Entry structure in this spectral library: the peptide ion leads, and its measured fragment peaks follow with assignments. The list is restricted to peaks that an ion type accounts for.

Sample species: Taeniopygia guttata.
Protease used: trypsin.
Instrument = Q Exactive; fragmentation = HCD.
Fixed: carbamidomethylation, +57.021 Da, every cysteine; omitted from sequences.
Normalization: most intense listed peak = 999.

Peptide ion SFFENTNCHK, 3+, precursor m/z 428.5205
    102.056 | 44 immonium E
    110.071 | 62 immonium H
    120.081 | 999 immonium F
    129.102 | 40 y1-H2O
    130.087 | 37 y1-NH3
    147.113 | 65 y1
    207.113 | 779 a2
    216.098 | 10 internal-NT
    235.107 | 56 b2
    249.123 | 221 internal-FE-CO
    266.162 | 18 y2-H2O
    267.148 | 46 y2-NH3
    277.118 | 90 internal-FE
    284.172 | 45 y2
    444.205 | 36 y3
    558.249 | 42 y4
    659.294 | 54 y5
    755.329 | 24 y6-H2O
    756.306 | 38 y6-NH3
    773.335 | 130 y6
    884.368 | 18 y7-H2O
    885.358 | 22 y7-NH3
    902.372 | 49 y7
Match confidence: 99%

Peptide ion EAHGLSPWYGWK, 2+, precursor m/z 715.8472
    102.055 | 65 a1
    110.072 | 999 immonium H
    129.102 | 424 y1-H2O
    130.087 | 283 y1-NH3
    136.076 | 192 immonium Y
    147.113 | 474 y1
    159.091 | 409 immonium W
    173.092 | 73 a2
    185.092 | 62 internal-SP
    195.089 | 154 internal-HG
    201.124 | 77 internal-LS
    209.103 | 70 internal-AH
    320.136 | 226 b3-H2O
    333.193 | 155 y2
    338.145 | 300 b3
    377.152 | 130 b4-H2O
    390.213 | 245 y3
    395.163 | 143 b4
    508.253 | 110 b5
    553.278 | 178 y4
    577.272 | 105 b6-H2O
    595.279 | 90 b6
    615.807 | 98 y10²⁺
    836.408 | 227 y6
    923.443 | 201 y7
    1036.518 | 94 y8
    1093.543 | 307 y9
Match confidence: 99%

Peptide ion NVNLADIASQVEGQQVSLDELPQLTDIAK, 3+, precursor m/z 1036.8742
    214.119 | 163 b2
    218.150 | 92 y2
    226.119 | 82 internal-PQ
    228.134 | 106 internal-NL
    229.117 | 51 internal-DI
    245.076 | 47 internal-DE
    299.172 | 32 internal-NLA
    314.146 | 63 internal-GQQ
    316.150 | 41 internal-SLD
    328.161 | 182 b3
    331.235 | 36 y3
    339.204 | 58 internal-LPQ
    358.161 | 55 internal-LDE
    414.196 | 94 internal-NLAD
    441.246 | 159 b4
    443.253 | 36 y8²⁺
    445.192 | 47 internal-SLDE
    446.261 | 84 y4
    495.255 | 51 b5-NH3
    512.283 | 83 b5
    547.309 | 108 y5
    555.277 | 132 internal-PQLTD
    610.286 | 33 b6-NH3
    627.308 | 130 b6
    660.394 | 82 y6
    668.359 | 82 internal-PQLTDI
    712.400 | 30 a7
    723.368 | 83 b7-NH3
    740.397 | 170 b7
    794.403 | 79 b8-NH3
    811.430 | 131 b8
    867.495 | 33 y8-H2O
    885.503 | 999 y8
    898.454 | 36 b9
    998.588 | 167 y9
    1008.507 | 30 b10-H2O
    1026.518 | 56 b10
    1108.565 | 31 b11-NH3
    1125.586 | 84 b11
    1127.627 | 135 y10
    1242.656 | 289 y11
    1254.630 | 37 b12
    1355.738 | 107 y12
    1442.774 | 382 y13
    1541.845 | 95 y14
Match confidence: 99%

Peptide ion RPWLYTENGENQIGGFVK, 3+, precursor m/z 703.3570
    147.113 | 634 y1
    159.092 | 154 immonium W
    171.112 | 215 internal-IG
    172.071 | 159 internal-NG
    197.128 | 150 y3²⁺
    243.107 | 159 internal-NQ
    246.180 | 230 y2
    254.162 | 282 b2
    262.118 | 187 internal-GGF
    423.232 | 162 y8-NH3²⁺
    440.239 | 155 b3
    450.270 | 147 y4
    507.294 | 999 y5
    525.325 | 176 a4
    553.324 | 546 b4
    620.376 | 587 y6
    688.388 | 144 a5
    716.388 | 588 b5
    731.401 | 236 y7-NH3
    799.416 | 183 b6-H2O
    817.437 | 297 b6
    849.392 | 420 b15-H2O²⁺
    862.476 | 457 y8
    946.479 | 524 b7
    1048.531 | 163 y10
    1060.520 | 156 b8
    1117.548 | 297 b9
    1162.572 | 167 y11
    1246.583 | 232 b10
Match confidence: 99%

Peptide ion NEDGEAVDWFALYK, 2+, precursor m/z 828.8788
    120.081 | 999 immonium F
    129.102 | 556 y1-H2O
    130.086 | 281 y1-NH3
    136.076 | 930 immonium Y
    147.113 | 581 y1
    159.092 | 200 immonium W
    171.113 | 208 internal-AV
    187.071 | 138 internal-GE
    216.098 | 847 a2
    226.082 | 410 b2-H2O
    227.066 | 165 b2-NH3
    244.092 | 760 b2
    310.176 | 363 y2
    359.118 | 194 b3
    423.263 | 272 y3
    449.184 | 140 internal-DWF
    494.297 | 369 y4
    520.217 | 221 internal-DWFA
    641.364 | 210 y5
    942.472 | 428 y7
    1041.539 | 341 y8
    1112.576 | 385 y9
    1298.636 | 189 y11
    1413.664 | 290 y12
Match confidence: 99%